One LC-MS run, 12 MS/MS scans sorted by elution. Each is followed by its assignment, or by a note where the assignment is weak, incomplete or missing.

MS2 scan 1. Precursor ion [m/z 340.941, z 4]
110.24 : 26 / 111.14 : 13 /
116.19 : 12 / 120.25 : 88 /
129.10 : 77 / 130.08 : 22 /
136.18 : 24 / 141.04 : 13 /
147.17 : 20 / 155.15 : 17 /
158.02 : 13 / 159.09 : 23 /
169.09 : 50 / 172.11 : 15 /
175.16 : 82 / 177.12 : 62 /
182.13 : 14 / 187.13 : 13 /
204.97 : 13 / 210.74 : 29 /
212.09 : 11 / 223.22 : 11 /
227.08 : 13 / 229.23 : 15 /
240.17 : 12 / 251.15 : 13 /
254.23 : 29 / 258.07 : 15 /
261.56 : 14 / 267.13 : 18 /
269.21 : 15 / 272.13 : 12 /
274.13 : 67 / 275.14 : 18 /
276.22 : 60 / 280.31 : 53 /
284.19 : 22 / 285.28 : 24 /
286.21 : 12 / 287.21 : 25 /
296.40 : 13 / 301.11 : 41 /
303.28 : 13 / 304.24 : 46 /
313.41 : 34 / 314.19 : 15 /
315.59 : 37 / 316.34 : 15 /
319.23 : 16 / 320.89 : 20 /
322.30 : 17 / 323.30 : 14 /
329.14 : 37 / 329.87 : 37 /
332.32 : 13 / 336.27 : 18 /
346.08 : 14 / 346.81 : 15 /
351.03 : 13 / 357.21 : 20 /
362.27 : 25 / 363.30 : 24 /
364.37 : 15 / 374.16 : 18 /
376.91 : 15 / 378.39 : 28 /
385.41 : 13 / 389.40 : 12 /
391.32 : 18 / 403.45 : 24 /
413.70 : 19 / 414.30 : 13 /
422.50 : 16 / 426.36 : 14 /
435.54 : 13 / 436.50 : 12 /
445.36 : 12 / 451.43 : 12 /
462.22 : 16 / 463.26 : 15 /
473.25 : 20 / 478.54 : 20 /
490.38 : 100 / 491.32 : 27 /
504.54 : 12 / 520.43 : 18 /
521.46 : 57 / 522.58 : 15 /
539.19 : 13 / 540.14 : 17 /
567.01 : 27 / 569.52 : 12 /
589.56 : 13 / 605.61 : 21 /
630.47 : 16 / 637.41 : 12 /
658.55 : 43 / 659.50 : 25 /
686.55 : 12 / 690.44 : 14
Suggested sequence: QGVPRHPVSVER
Confidence in the match: high
Chemical formula: C58H97N21O17 | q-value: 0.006 | Observed mass: 1359.735 Da
Peaks accounted for: [(175.16, "y1"), (304.24, "y2"), (686.55, "y6"), (285.28, "b3"), (490.38, "y4 or y8²⁺"), (110.24, "imm. H")]

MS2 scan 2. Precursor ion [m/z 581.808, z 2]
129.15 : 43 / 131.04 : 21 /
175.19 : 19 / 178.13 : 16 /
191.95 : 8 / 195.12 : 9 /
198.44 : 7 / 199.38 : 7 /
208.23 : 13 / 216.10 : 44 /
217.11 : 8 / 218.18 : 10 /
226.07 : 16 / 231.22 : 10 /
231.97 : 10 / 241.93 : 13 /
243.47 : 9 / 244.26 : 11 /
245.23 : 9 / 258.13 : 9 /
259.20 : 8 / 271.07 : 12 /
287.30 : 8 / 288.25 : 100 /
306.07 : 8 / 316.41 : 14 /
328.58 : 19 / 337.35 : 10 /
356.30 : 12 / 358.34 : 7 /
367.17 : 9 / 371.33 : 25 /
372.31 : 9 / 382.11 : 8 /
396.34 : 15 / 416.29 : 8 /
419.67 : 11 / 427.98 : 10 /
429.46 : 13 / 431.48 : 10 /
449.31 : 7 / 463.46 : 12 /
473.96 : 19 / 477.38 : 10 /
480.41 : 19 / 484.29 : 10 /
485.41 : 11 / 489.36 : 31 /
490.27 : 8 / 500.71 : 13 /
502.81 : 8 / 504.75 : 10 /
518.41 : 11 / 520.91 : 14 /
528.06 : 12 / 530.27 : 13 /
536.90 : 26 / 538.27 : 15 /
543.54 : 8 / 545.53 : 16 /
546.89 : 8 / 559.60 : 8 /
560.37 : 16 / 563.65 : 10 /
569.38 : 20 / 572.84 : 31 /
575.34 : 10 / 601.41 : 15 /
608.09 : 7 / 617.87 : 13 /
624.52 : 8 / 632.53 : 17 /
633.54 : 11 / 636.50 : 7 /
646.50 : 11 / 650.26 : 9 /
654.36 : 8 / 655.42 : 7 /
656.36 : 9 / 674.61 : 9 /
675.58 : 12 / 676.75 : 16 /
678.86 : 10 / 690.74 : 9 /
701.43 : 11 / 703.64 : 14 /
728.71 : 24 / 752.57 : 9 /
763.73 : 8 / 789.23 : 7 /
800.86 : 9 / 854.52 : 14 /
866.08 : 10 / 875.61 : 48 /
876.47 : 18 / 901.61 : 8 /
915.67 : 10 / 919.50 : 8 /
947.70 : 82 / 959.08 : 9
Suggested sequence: SKGSESLADLR
Confidence in the match: low
Observed mass: 1161.601 Da
Peaks accounted for: [(175.19, "y1"), (288.25, "y2"), (674.61, "y6"), (947.70, "y9"), (216.10, "b2"), (489.36, "b5"), (875.61, "b9"), (572.84, "parent-H2O²⁺"), (490.27, "b5 isotope"), (876.47, "b9 isotope")]

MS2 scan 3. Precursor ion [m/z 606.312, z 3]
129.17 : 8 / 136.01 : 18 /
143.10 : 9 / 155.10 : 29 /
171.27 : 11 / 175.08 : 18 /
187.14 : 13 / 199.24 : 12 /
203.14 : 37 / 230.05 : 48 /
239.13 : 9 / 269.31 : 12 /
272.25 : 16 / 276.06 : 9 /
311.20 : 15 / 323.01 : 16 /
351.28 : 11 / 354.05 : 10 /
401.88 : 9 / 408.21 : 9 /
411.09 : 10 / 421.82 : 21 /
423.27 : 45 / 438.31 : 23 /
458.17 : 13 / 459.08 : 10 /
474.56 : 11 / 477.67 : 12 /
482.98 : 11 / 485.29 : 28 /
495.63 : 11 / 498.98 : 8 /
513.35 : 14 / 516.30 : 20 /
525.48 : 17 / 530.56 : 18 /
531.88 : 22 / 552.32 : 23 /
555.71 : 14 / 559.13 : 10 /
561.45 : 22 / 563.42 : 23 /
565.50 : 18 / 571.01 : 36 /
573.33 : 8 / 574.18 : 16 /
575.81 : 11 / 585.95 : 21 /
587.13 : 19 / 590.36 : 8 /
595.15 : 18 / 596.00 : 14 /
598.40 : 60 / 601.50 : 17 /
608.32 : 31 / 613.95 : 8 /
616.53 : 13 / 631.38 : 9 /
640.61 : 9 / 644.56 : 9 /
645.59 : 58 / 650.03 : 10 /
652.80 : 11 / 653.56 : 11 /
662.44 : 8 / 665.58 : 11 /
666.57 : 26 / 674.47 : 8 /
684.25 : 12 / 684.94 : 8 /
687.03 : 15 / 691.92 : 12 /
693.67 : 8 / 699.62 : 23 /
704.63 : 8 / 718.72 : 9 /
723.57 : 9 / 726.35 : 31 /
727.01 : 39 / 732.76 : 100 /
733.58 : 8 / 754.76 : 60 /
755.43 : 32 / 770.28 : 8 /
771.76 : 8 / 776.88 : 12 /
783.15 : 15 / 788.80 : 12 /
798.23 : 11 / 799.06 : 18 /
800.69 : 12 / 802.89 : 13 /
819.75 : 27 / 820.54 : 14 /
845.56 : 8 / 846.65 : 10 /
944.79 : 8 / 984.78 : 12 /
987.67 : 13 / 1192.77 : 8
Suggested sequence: unknown
Observed mass: 1815.914 Da

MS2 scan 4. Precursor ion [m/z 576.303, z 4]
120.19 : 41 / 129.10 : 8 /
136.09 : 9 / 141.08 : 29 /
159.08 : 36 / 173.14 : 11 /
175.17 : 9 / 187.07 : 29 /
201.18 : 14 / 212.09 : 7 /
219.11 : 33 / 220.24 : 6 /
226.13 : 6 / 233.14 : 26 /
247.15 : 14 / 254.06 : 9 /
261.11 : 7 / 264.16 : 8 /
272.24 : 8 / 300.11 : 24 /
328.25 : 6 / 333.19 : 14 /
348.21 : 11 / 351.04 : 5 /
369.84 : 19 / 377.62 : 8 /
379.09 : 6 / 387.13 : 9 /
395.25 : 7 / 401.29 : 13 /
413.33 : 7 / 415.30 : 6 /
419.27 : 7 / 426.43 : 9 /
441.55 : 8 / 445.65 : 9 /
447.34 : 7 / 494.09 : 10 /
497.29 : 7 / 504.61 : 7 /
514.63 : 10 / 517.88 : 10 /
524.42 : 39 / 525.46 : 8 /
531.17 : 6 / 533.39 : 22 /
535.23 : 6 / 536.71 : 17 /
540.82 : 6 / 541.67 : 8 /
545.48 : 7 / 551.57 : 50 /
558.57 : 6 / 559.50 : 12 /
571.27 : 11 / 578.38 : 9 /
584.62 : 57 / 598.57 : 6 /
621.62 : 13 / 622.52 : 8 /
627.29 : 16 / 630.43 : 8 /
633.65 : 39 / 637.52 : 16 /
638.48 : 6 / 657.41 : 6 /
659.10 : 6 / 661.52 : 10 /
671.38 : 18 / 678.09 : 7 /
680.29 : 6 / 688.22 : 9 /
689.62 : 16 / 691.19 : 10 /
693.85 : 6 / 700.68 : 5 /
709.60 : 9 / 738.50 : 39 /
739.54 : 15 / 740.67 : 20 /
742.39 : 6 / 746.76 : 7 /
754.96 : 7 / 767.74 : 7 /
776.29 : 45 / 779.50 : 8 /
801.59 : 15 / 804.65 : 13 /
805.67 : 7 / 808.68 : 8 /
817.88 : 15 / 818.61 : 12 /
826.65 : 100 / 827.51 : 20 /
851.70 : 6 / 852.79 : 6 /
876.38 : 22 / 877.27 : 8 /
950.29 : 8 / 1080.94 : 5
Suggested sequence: no reliable match
Observed mass: 2301.183 Da

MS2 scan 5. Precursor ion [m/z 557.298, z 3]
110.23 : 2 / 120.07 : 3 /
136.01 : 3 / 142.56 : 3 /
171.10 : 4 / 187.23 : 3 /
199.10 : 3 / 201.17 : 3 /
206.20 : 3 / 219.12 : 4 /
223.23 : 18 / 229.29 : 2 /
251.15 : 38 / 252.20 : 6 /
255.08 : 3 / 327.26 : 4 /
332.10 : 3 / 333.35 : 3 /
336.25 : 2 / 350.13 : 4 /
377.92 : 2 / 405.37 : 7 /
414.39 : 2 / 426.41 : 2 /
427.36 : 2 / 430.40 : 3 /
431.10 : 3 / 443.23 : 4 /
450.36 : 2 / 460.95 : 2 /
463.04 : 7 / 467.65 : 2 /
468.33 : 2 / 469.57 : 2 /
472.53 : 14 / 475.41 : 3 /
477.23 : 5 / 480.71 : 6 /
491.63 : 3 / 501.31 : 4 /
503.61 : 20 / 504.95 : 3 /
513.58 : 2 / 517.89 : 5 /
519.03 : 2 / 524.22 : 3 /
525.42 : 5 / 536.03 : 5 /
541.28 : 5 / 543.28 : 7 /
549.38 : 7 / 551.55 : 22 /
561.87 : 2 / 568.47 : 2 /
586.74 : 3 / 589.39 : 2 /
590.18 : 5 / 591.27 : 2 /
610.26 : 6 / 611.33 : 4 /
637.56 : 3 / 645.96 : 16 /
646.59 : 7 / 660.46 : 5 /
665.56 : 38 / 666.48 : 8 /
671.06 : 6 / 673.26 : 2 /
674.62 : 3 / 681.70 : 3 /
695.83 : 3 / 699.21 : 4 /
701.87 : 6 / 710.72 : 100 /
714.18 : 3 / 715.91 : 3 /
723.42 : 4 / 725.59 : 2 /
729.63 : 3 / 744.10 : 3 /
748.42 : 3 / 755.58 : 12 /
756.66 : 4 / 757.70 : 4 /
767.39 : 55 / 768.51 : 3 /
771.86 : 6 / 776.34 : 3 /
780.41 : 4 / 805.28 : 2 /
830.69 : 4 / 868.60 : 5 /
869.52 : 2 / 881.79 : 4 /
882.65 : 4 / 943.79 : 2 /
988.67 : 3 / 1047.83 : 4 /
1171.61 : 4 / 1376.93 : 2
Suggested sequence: HLELLGARDPVMYR
Confidence in the match: high
Chemical formula: C74H120N22O20S | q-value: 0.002 | Protein's organism: Methylorubrum extorquens | Observed mass: 1668.872 Da
Peaks accounted for: [(665.56, "y5"), (780.41, "y6"), (645.96, "y11²⁺"), (710.72, "y12²⁺"), (767.39, "y13²⁺"), (251.15, "b2"), (503.61, "b9²⁺"), (223.23, "a2"), (551.55, "parent-H2O³⁺"), (136.01, "imm. Y"), (666.48, "y5 isotope")]

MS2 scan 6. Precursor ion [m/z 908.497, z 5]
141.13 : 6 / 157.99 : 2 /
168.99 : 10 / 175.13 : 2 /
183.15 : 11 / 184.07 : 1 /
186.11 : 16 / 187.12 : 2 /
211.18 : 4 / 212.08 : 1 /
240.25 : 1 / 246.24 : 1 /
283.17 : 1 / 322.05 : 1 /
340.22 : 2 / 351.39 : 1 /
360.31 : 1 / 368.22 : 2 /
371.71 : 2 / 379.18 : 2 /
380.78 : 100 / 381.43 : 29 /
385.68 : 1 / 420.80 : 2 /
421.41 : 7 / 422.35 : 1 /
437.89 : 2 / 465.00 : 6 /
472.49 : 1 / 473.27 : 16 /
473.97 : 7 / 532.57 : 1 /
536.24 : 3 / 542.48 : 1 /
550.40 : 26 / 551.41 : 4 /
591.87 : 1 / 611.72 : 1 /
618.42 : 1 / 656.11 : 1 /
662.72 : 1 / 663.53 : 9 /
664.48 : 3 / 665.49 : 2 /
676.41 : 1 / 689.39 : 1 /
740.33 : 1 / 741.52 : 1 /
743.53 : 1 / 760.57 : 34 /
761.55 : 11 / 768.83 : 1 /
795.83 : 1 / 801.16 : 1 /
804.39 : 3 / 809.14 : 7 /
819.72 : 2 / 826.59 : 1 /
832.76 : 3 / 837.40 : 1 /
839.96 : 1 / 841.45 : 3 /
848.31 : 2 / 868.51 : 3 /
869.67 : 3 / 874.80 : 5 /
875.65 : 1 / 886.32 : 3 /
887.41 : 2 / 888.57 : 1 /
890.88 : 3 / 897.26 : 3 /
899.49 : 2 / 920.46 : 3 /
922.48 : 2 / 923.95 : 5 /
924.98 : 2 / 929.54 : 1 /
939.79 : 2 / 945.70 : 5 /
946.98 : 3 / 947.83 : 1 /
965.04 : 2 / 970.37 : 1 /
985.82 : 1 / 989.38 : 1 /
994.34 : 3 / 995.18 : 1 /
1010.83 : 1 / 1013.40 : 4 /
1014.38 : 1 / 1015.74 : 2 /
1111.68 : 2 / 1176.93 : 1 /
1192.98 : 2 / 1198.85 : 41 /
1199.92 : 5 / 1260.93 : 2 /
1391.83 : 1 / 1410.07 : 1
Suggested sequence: unknown
Observed mass: 4537.449 Da

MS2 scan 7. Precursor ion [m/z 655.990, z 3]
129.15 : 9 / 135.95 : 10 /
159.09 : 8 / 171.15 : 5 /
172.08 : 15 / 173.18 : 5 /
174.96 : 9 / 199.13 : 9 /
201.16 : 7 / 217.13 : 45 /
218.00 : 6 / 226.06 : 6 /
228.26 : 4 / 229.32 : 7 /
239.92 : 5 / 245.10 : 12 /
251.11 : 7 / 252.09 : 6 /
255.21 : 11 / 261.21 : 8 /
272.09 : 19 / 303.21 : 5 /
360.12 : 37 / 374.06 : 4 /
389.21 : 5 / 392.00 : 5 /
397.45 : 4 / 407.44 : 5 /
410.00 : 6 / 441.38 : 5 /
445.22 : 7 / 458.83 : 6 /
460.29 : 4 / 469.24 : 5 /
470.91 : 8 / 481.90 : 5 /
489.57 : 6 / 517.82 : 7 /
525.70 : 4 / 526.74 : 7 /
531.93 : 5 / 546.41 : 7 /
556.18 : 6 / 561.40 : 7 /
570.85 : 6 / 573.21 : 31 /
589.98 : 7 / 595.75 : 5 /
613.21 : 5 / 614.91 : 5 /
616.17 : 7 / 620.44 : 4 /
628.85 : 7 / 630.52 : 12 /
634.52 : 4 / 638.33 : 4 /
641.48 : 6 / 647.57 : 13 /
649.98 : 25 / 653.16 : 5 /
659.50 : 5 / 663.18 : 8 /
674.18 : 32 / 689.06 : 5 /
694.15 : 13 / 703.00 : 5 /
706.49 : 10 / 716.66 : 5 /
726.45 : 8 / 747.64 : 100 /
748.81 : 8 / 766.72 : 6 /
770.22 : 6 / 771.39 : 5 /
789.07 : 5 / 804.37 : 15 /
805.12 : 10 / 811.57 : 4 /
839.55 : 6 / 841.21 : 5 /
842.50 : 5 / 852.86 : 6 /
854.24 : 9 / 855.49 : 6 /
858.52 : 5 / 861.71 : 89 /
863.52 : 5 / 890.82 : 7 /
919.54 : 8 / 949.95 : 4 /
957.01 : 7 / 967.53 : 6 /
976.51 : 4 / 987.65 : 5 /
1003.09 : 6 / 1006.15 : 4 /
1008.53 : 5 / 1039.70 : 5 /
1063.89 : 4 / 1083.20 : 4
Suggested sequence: MIDLFSDTQTRPTPGMR
Confidence in the match: very high
Chemical formula: C83H136N24O27S2 | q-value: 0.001 | Observed mass: 1964.948 Da
Peaks accounted for: [(174.96, "y1"), (460.29, "y4"), (561.40, "y5"), (573.21, "y10²⁺"), (630.52, "y11²⁺"), (674.18, "y12²⁺"), (747.64, "y13²⁺"), (861.71, "y15²⁺"), (245.10, "b2"), (360.12, "b3"), (217.13, "a2"), (804.37, "b7-H2O or y14²⁺"), (649.98, "parent-H2O³⁺")]

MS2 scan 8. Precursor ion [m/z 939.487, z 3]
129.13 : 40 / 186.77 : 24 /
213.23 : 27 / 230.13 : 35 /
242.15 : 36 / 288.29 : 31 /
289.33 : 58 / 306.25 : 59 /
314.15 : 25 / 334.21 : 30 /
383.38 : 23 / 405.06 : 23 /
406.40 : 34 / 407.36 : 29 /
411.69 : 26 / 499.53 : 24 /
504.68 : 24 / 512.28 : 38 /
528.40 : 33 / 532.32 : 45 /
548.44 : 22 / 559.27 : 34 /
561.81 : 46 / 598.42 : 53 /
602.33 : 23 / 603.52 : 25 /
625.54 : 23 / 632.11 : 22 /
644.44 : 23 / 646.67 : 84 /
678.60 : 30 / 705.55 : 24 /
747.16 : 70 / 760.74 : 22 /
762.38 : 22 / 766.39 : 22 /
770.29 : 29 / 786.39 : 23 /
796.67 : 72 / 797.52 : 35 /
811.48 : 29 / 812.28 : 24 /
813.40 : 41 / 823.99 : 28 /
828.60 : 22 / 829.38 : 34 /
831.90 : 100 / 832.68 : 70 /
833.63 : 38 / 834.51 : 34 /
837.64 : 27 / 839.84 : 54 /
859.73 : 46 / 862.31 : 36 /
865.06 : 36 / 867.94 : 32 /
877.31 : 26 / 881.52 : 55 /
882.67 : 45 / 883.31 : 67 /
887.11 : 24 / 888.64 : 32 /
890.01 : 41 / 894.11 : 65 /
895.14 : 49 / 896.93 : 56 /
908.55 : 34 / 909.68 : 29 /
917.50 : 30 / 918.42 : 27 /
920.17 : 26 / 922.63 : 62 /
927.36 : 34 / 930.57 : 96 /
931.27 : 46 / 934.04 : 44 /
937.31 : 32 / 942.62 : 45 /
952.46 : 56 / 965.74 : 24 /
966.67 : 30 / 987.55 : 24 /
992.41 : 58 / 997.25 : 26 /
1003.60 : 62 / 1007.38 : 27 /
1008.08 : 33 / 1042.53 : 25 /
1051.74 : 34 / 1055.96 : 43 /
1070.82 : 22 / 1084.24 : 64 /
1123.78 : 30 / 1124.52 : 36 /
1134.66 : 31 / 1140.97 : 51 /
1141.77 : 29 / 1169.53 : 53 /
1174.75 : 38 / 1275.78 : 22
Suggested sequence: no peptide assigned
Observed mass: 2815.439 Da

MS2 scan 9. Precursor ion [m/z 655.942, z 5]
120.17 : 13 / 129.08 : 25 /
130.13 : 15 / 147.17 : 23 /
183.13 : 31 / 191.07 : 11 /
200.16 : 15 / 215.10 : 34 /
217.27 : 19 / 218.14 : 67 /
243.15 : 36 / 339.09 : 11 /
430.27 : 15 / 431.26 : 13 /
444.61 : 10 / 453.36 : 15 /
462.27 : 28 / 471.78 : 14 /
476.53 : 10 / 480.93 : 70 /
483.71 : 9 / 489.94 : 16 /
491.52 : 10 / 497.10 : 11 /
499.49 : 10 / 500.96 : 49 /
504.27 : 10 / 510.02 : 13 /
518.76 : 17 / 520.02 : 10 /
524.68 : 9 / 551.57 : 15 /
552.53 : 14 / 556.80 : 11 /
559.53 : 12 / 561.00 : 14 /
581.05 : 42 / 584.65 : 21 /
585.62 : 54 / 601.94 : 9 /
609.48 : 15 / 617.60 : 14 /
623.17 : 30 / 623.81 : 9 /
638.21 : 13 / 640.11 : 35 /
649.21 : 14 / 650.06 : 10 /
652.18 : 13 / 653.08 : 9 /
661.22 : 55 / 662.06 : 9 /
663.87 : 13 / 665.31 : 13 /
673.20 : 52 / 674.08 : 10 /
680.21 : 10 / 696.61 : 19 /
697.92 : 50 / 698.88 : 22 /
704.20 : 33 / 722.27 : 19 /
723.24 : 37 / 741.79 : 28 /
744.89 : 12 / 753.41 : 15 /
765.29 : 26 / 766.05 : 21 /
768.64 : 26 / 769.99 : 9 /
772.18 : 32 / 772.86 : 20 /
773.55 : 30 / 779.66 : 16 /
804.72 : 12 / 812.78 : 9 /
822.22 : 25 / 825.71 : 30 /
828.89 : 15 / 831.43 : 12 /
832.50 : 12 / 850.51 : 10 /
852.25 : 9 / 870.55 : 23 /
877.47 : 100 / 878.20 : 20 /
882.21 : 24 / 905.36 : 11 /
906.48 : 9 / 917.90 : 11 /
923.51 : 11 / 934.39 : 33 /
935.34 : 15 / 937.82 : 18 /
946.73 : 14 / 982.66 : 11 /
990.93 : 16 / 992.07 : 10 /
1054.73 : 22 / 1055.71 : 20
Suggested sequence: unidentified
Observed mass: 3274.674 Da

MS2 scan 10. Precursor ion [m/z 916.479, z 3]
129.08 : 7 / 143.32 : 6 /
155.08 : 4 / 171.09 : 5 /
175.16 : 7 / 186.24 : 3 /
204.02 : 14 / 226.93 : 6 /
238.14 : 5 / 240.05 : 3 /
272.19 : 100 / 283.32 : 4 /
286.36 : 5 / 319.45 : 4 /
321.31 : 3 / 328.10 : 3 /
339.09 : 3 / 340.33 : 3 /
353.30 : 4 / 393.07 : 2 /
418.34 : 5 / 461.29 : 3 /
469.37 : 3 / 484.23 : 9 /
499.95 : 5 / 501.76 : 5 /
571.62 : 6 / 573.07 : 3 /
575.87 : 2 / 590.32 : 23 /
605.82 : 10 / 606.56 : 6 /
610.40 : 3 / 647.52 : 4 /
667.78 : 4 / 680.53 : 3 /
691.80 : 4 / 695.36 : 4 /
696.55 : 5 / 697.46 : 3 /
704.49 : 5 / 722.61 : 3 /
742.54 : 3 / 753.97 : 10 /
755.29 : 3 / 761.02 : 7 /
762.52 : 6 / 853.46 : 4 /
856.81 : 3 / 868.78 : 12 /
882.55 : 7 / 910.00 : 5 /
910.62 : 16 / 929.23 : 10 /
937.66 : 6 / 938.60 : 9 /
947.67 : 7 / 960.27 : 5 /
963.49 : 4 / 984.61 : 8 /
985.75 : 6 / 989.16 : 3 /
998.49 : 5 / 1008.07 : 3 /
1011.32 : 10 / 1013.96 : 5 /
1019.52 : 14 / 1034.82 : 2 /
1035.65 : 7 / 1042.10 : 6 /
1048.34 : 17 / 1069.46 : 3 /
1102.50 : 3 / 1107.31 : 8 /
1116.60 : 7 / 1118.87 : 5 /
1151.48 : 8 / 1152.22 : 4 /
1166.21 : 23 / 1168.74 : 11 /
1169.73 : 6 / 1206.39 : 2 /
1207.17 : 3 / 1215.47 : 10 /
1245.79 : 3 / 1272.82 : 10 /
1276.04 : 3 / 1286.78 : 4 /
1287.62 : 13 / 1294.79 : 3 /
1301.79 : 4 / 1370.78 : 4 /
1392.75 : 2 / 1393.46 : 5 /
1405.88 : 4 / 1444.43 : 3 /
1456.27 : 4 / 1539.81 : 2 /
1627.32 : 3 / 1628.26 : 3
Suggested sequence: no confident match
Observed mass: 2746.415 Da

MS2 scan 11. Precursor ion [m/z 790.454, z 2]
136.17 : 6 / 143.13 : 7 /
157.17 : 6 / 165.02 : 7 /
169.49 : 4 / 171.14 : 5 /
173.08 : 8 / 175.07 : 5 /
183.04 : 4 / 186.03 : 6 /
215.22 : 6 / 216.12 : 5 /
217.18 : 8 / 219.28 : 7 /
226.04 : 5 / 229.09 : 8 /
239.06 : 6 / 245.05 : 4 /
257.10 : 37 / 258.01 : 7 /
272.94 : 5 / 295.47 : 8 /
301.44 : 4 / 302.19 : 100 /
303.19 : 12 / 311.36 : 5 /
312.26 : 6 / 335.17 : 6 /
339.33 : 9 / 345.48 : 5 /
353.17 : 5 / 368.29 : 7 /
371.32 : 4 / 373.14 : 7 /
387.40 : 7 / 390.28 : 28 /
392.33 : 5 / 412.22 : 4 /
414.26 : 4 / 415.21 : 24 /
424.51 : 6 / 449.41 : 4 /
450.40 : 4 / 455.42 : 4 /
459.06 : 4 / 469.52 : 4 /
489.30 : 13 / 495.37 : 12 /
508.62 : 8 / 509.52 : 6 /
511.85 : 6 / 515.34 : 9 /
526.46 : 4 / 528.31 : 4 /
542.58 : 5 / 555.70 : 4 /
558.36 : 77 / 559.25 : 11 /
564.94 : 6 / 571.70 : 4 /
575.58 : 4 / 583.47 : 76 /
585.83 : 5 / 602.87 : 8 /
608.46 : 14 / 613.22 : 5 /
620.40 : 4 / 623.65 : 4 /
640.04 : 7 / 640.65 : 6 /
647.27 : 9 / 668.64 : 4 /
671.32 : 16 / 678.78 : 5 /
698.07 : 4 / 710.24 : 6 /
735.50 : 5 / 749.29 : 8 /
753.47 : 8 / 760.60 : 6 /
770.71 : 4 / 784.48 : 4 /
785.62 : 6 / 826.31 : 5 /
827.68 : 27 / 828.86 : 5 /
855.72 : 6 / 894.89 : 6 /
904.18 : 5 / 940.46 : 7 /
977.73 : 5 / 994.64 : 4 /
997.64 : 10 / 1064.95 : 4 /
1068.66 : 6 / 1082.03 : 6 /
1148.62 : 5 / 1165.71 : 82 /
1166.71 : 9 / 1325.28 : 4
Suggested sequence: LSRLLGAVSPPWAGR
Confidence in the match: low
Observed mass: 1578.893 Da
Peaks accounted for: [(175.07, "y1"), (489.30, "y4"), (940.46, "y9"), (997.64, "y10"), (583.47, "b5"), (640.65, "b6"), (994.64, "b10"), (157.17, "y1-H2O"), (215.22, "y2-NH3"), (753.47, "y7-NH3"), (339.33, "b3-H2O")]

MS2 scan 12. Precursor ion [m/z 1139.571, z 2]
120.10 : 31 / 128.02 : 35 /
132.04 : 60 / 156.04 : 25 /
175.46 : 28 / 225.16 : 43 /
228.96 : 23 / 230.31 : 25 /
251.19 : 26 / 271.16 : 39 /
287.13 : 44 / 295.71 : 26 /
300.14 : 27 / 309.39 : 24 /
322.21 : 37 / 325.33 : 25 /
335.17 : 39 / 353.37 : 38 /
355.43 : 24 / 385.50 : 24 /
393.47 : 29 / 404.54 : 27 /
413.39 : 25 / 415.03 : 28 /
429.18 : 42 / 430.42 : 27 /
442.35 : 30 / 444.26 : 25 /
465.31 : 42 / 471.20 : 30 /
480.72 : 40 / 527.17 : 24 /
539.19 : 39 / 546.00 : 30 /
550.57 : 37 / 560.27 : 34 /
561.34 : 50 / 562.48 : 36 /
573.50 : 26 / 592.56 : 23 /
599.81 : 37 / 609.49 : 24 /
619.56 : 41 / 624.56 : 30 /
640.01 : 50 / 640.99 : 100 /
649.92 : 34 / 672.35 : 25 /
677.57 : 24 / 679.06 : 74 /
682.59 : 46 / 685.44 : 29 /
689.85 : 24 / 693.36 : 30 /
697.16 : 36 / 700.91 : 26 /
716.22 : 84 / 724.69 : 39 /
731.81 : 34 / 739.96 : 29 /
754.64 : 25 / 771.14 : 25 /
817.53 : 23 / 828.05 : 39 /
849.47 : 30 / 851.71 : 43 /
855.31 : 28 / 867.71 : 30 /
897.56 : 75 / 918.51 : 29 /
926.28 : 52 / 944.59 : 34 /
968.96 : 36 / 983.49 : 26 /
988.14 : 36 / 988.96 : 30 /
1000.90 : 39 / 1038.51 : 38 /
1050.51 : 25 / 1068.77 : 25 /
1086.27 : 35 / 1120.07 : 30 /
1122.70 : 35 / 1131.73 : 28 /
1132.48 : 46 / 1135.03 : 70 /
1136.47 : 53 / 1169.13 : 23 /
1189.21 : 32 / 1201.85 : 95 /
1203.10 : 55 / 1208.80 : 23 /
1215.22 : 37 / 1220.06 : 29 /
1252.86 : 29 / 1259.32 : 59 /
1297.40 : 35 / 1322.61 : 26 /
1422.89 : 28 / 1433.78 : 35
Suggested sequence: none found
Observed mass: 2277.127 Da

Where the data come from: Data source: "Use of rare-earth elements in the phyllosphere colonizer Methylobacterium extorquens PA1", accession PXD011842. Organism of origin: Methylorubrum extorquens PA1. The study examines how rare-earth elements such as La3+ regulate methanol dehydrogenases and other proteins in the phyllosphere bacterium Methylobacterium extorquens PA1. Proteomes of bacteria recovered from Arabidopsis thaliana leaves (in planta) were compared with those of bacteria grown on plates, and La3+-regulated proteins were identified in defined media. Experimental condition: strain: PA1; material: bacterial cells. Digest: trypsin. Spectra were recorded on Orbitrap Fusion using HCD fragmentation. Expect fragment mass errors of up to 0.5 m/z.